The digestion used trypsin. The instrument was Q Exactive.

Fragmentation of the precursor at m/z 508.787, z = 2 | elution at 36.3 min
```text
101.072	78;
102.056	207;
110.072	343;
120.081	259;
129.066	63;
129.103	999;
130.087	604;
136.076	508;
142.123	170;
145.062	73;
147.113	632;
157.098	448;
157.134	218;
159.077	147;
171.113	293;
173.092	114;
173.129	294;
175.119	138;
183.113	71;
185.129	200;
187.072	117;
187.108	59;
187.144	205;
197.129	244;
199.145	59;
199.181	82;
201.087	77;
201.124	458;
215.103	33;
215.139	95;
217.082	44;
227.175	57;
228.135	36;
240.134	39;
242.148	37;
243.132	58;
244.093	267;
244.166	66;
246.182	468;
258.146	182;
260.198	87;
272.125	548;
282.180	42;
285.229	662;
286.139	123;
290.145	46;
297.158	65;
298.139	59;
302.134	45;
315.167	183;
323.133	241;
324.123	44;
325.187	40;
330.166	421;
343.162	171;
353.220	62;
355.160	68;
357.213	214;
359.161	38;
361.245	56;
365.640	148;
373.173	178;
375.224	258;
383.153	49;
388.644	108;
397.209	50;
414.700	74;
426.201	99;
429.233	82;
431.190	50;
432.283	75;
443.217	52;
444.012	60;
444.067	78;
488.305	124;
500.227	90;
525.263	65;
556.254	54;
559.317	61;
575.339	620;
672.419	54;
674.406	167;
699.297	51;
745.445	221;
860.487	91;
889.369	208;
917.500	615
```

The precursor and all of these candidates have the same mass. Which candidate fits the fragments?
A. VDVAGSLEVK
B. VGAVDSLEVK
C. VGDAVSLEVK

C, peptide VGDAVSLEVK. Matched b and y ions by option: 7 for A, 9 for B and 12 for C.

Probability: 99%
Ions assigned: 147.113 (y1); 246.182 (y2); 375.224 (y3); 488.305 (y4); 575.339 (y5); 674.406 (y6); 745.445 (y7); 860.487 (y8); 917.500 (y9); 157.098 (b2); 272.125 (b3); 343.162 (b4); 130.087 (y1-NH3); 357.213 (y3-H2O); 129.103 (a2); 315.167 (a4); 240.134 (internal AVS-H2O); 244.093 (internal GDA); 258.146 (internal AVS); 286.139 (internal DAV); 330.166 (internal SLE); 373.173 (internal DAVS); 429.233 (internal VSLE); 102.056 (Imm-E)